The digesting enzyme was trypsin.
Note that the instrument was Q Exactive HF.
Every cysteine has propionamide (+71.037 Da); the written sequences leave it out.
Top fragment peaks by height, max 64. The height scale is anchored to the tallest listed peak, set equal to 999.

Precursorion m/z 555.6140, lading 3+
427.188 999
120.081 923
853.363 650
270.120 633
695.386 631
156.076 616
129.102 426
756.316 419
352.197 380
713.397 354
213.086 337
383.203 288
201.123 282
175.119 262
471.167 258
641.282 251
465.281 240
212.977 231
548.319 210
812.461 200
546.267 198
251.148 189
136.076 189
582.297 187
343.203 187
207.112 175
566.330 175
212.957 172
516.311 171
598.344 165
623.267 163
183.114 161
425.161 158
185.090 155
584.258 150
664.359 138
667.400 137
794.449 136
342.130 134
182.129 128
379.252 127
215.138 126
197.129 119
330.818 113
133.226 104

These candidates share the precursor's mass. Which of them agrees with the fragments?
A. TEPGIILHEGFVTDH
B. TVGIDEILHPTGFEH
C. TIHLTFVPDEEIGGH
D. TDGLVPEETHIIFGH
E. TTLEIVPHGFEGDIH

C, peptide TIHLTFVPDEEIGGH. Matching the b and y ions to the spectrum gives 1 for A, 2 for B, 13 for C, 1 for D and 1 for E.

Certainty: very high, 99%
Assigned peaks: imm(F) at 120.081, y1 at 156.076, PD-28 internal at 185.090, b2-18 at 197.129, PD internal at 213.086, b2 at 215.138, IH internal at 251.148, y3 at 270.120, PDE internal at 342.130, b3 at 352.197, y4 at 383.203, y8^2 at 427.188, b4 at 465.281, b5-18 at 548.319, b5 at 566.330, PDEEI internal at 584.258, y6 at 641.282, b6-18 at 695.386, b6 at 713.397, y7 at 756.316, b7-18 at 794.449, b7 at 812.461, y8 at 853.363